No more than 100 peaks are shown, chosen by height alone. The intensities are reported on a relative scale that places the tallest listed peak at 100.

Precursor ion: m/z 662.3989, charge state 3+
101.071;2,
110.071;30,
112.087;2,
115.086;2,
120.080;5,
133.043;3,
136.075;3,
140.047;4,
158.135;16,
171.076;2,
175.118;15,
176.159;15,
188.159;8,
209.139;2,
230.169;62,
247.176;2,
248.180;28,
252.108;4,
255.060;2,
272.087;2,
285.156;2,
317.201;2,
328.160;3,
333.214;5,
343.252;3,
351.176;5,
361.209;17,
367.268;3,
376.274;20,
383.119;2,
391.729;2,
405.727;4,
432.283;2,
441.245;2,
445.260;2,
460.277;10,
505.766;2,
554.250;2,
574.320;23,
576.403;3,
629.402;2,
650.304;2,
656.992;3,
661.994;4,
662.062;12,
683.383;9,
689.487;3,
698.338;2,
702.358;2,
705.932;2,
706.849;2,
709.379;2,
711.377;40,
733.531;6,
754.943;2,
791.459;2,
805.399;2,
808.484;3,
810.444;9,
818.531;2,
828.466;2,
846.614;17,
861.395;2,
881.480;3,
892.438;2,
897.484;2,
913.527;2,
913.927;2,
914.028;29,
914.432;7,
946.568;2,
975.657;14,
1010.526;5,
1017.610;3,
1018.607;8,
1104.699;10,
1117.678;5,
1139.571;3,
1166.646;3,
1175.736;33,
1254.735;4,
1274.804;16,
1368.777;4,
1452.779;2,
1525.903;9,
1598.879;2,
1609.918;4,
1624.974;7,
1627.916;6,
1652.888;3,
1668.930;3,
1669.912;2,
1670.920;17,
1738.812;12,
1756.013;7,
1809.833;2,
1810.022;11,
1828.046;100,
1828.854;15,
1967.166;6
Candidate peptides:
1) (tmt)-MVNHVAEELK(tmt)K(tmt) (0.99)
PTMs: a TMT 6/10/11-plex tag on the N-terminus, a TMT 6/10/11-plex tag on K10 and a TMT 6/10/11-plex tag on K11
Chemical formula: C80[13C]12H156N19[15N]3O23S
Mass error: +0.0 ppm
Organism: Nematostella vectensis
Measured neutral mass: 1984.175 Da
Order not fixed by the main ion series: none
Interpreted peaks: 376.27 -> y1 | 733.53 -> y2 | 367.27 -> y2 2+ | 846.61 -> y3 | 975.66 -> y4 | 1104.70 -> y5 | 1175.74 -> y6 | 1274.80 -> y7 | 1525.90 -> y9 | 1624.97 -> y10 | 361.21 -> b1 | 460.28 -> b2 | 574.32 -> b3 | 711.38 -> b4 | 810.44 -> b5 | 405.73 -> b5 2+ | 881.48 -> b6 | 441.25 -> b6 2+ | 1010.53 -> b7 | 505.77 -> b7 2+ | 1139.57 -> b8 | 1609.92 -> b10 | 754.94 -> y9-NH3 2+ | 333.21 -> a1 | 432.28 -> a2 | 683.38 -> a4 | 351.18 -> int VNH | 110.07 -> imm. H | 230.17 -> whole tag

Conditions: Origin (species): Nematostella vectensis. The sample: material: decellularized mesoglea (extracellular matrix). Protein digestion was performed with trypsin. Mass spectrometer: Q Exactive.